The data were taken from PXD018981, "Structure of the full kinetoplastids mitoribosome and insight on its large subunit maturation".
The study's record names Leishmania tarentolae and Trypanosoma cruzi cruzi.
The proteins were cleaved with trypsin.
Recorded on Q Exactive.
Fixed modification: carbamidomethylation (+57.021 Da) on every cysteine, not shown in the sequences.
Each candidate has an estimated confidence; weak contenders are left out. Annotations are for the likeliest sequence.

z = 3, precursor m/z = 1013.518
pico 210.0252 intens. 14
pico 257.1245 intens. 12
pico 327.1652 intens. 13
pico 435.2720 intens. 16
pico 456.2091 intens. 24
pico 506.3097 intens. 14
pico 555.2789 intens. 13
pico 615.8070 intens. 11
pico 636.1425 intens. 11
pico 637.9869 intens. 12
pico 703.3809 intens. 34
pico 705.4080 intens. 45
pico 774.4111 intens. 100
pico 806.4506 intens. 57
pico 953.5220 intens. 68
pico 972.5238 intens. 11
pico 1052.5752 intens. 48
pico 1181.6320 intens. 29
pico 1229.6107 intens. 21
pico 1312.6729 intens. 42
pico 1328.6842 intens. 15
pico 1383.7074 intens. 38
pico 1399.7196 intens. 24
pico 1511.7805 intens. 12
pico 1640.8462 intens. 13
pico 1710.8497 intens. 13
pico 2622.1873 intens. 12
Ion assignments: 257.12 -> int. QQ, 327.17 -> int. PTQ, 435.27 -> y3, 456.21 -> int. PTQE, 506.31 -> y4, 555.28 -> int. PTQEV, 703.38 -> b7, 705.41 -> y7, 774.41 -> b8, 806.45 -> y8, 953.52 -> y9, 972.52 -> b10, 1052.58 -> y10, 1181.63 -> y11, 1229.61 -> b12, 1312.67 -> y12, 1328.68 -> b13, 1383.71 -> y13, 1399.72 -> b14, 1511.78 -> y14, 1710.85 -> y16
Sequence: RTTTGSVAPTQEVAQQAMEVFTGAAAFLR
Conf.: 99%
Modified residues: none | Chemical formula: C131H212N38O43S | Matched intensity: 90% | Bonds covered: 16 of 28 | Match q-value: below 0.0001